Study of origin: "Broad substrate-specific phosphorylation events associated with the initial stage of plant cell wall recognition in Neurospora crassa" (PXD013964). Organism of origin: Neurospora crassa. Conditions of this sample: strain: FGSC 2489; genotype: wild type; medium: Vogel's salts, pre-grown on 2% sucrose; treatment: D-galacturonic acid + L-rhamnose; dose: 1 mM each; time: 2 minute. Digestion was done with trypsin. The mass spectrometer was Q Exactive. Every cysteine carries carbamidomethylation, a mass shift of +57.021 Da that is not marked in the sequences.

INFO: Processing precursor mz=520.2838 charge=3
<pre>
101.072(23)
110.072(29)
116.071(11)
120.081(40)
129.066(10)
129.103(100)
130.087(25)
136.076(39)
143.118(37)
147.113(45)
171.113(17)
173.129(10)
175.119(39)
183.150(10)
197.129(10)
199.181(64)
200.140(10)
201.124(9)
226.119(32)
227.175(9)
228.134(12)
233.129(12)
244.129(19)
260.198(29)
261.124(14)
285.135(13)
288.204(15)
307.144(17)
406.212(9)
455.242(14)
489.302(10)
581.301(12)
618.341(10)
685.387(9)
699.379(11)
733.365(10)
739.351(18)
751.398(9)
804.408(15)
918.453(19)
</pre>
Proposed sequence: ILGIDKNADETQIK at M+1, 90%
Mods: none
Elemental formula: C67H116N18O24
Monoisotopic mass: 1556.8410 Da
Intensity explained: 44%
Bond coverage: 9 of 13
Fragment assignments: 101.072 [imm. Q]; 129.103 [y1-H2O]; 130.087 [y1-NH3]; 147.113 [y1]; 199.181 [a2]; 227.175 [b2]; 260.198 [y2]; 489.302 [y4]; 581.301 [y10++]; 618.341 [y5]; 733.365 [y6]; 804.408 [y7]; 918.453 [y8]